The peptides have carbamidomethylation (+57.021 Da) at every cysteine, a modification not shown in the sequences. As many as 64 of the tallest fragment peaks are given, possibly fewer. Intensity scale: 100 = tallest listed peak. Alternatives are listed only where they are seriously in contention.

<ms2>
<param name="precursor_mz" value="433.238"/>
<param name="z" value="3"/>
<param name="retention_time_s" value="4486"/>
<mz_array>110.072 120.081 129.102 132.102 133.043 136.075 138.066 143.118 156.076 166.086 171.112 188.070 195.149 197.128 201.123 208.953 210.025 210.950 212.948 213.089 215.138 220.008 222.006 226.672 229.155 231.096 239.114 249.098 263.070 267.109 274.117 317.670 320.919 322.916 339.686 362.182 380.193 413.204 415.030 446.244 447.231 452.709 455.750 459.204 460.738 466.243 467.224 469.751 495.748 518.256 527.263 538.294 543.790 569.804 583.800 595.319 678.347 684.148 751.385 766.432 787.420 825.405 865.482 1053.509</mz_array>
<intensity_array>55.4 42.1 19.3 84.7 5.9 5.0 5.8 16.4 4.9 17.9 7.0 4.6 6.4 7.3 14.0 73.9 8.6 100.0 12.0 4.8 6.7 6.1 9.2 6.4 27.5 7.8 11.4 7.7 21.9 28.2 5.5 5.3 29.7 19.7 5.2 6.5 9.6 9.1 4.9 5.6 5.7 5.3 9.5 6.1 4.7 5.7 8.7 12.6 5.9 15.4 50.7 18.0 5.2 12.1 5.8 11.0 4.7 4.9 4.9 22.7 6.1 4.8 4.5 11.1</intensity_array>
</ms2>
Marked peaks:
m/z 132.102: y1
m/z 267.109: b2
m/z 380.193: b3
m/z 467.224: b4
m/z 595.319: b5
m/z 825.405: b7
m/z 413.204: b7++
m/z 469.751: b8++
m/z 1053.509: b9
m/z 527.263: b9++
m/z 583.800: b10++
m/z 249.098: b2-H2O
m/z 362.182: b3-H2O
m/z 678.347: b6-H2O
m/z 339.686: b6-H2O++
m/z 460.738: b8-H2O++
m/z 518.256: b9-H2O++
m/z 239.114: a2
m/z 459.204: internal TELD
m/z 110.072: imm(H)
Sequence: HELSKTELDIL
Confidence in the match: 99%
PTMs: none; Chemical formula: C57H96N14O20; Calculated monoisotopic mass: 1296.6925 Da; Share of listed intensity explained: 36%; Backbone bonds with an ion: 8 of 10; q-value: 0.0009; Organism: Homo sapiens; Observed mass: 1296.692 Da; Stretches of unproven order: H1-E2, T6-E7

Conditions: Sample organism: Homo sapiens. Experimental condition: material: prefrontal cortex, sarkosyl-insoluble filament extract; clinical group: FTLD-TDP type C; extract: sarkosyl-insoluble, chymotrypsin digest; fraction: 1. The proteins had been digested by chymotrypsin. The peptide ions were fragmented by HCD; the mass spectrometer was Q Exactive Plus.